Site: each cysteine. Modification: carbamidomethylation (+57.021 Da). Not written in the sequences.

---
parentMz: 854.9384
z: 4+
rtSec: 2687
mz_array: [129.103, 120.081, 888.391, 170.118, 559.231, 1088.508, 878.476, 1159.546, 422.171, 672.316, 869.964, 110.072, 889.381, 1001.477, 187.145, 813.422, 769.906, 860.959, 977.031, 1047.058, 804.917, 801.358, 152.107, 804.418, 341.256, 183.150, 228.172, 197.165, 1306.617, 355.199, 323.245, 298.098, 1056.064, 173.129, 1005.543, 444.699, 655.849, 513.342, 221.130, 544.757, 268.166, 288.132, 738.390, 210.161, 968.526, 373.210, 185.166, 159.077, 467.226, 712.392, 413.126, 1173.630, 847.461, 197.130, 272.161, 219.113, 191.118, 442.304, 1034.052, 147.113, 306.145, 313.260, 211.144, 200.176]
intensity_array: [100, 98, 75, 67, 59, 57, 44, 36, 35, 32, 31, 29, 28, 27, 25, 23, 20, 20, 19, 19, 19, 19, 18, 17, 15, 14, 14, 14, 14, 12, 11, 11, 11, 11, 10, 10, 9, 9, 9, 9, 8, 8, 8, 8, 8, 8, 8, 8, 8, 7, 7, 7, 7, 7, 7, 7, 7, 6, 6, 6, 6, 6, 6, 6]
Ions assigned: [(110.072, "H immonium"), (120.081, "F immonium"), (129.103, "y1-H2O"), (147.113, "y1"), (159.077, "internal GT"), (191.118, "internal AF-CO"), (200.176, "a2"), (210.161, "b2-H2O"), (211.144, "b2-NH3"), (219.113, "internal AF"), (228.172, "b2"), (272.161, "internal K(+86.04)G"), (298.098, "internal HC"), (306.145, "internal GTF"), (313.260, "a3"), (323.245, "b3-H2O"), (341.256, "b3"), (355.199, "internal K(+86.04)GT-H2O"), (373.210, "internal K(+86.04)GT"), (413.126, "internal HCD"), (422.171, "y3"), (442.304, "b4"), (444.699, "y7 2+"), (467.226, "internal SELH"), (513.342, "b5"), (544.757, "y9 2+"), (559.231, "y4"), (655.849, "b12 2+"), (672.316, "y5"), (712.392, "b13 2+"), (769.906, "b14 2+"), (801.358, "y6"), (804.418, "b15-H2O 2+"), (804.917, "b15-H2O 2+ M+1"), (813.422, "b15 2+"), (860.959, "b16-H2O 2+"), (869.964, "b16 2+"), (888.391, "y7"), (977.031, "b17 2+"), (1001.477, "y8"), (1005.543, "b18 2+"), (1047.058, "b19-H2O 2+"), (1056.064, "b19 2+"), (1088.508, "y9"), (1159.546, "y10"), (1173.630, "b11"), (1306.617, "y11")]
Shortlist:
1) KVITAFNDGLNHLDSLK(+86.04)GTFASLSELHCDK	90%
Mods: hydroxyisobutyrylation on K17; Calculated mass: 3415.7082 Da; Precursor mass error: +4.8 ppm; Observed mass: 3415.724 Da; Order not shown by the fragments: K1-V2, F6-N11, C28-D29

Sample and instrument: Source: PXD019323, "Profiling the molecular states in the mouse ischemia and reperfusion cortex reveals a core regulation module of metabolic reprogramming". Sample species: Mus musculus. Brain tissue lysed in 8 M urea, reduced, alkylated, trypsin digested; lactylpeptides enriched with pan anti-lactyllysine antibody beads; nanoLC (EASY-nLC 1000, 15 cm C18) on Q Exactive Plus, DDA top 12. The peptides result from digestion with trypsin. The mass spectrometer used was Q Exactive Plus, with HCD as the fragmentation method.